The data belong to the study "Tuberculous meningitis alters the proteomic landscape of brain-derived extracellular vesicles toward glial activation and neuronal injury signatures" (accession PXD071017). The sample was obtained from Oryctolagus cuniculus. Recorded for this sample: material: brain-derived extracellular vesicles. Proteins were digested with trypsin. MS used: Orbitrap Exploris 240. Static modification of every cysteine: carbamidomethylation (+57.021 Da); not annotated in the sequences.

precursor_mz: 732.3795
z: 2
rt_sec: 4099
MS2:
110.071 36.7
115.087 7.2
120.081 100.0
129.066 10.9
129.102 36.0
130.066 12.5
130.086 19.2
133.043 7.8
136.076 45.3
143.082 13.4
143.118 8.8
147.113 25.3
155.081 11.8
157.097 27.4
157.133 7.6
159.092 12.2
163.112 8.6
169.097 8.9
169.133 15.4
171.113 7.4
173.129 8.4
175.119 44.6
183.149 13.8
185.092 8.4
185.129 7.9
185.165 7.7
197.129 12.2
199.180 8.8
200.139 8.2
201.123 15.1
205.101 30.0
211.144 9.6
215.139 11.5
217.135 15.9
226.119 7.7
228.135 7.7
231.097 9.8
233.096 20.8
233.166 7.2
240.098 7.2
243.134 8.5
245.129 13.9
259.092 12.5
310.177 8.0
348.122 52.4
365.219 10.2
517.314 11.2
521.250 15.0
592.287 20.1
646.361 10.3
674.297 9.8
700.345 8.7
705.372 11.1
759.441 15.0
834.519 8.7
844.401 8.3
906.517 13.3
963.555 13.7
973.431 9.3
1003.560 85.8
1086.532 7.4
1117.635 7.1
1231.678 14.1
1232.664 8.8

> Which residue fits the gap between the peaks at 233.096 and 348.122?
Between the peaks lies a gap of 115.026, matching aspartate (D), for which the residue mass is 115.027.

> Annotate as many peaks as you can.
175.119 y1 +R
517.314 y5
646.361 y6 +E
759.441 y7 +L
906.517 y8 +F
1003.560 y9 +P
1231.678 y11 +DL
233.096 b2 +TM
348.122 b3 +D
205.101 a2
120.081 imm(F)

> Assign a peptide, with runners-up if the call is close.
TMDLPFLEASALR (0.99)

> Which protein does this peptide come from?
1-phosphatidylinositol 4,5-bisphosphate phosphodiesterase gamma (PLCG1, G1TVF7), residues 214 to 226.

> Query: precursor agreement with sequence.
The theoretical value, m/z 732.3818, yields a relative error of -3.1 ppm.

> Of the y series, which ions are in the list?
y1, y5, y6, y7, y8, y9 and y11.